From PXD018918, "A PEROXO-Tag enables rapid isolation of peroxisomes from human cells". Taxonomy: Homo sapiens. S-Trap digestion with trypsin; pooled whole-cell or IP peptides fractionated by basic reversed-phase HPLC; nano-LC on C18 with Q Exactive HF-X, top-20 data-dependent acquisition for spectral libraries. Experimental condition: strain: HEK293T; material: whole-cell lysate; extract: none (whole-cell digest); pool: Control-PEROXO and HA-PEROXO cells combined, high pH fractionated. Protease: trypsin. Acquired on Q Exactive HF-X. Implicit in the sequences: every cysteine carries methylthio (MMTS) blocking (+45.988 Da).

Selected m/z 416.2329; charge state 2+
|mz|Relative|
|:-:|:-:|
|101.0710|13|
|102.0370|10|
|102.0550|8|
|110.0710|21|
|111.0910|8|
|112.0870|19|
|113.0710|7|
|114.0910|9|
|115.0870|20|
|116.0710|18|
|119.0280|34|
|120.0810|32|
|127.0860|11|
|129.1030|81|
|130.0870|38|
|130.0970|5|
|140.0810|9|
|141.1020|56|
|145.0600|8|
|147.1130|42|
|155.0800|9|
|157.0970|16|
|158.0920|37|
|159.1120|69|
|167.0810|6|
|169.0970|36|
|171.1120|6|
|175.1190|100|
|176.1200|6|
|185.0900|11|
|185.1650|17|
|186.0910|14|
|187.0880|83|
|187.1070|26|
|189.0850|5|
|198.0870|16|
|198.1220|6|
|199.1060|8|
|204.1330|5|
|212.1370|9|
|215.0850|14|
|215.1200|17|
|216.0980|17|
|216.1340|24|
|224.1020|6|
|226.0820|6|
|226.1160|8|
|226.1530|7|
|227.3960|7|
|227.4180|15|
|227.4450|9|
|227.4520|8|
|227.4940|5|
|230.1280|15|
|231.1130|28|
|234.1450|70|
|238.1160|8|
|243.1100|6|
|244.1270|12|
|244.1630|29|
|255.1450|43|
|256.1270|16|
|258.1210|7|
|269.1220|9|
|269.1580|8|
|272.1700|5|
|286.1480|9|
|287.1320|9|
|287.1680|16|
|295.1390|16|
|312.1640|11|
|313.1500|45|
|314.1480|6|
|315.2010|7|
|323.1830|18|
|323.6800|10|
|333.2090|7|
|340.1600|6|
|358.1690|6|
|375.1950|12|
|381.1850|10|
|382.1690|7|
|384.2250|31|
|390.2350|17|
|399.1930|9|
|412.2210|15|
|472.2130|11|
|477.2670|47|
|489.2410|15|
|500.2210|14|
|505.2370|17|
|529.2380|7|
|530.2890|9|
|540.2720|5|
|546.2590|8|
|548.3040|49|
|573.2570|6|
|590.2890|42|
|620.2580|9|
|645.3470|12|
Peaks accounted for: {"129.10": "y1-H2O", "234.15": "y2", "159.11": "a2", "548.30": "y6", "477.27": "y5", "313.15": "PASG internal", "147.11": "y1", "130.09": "y1-NH3", "169.10": "b2-H2O", "187.11": "b2", "216.13": "y2-H2O", "323.18": "y7++", "216.10": "ASG internal", "390.24": "y4", "256.13": "SPA internal", "198.09": "ASG-H2O internal", "412.22": "PASGV internal", "244.13": "SGV internal", "530.29": "y6-H2O", "315.20": "y3-H2O"}
Suggested sequence: VSPASGVSK (99%)
PTMs: none; Monoisotopic mass: 830.4498 Da; Explained intensity: 35%; Bonds covered: 6 of 8; From protein: Transcription termination factor 2 (TTF2, Q9UNY4); Position in protein: 395-403; Species: Homo sapiens; Precursor neutral mass: 830.451 Da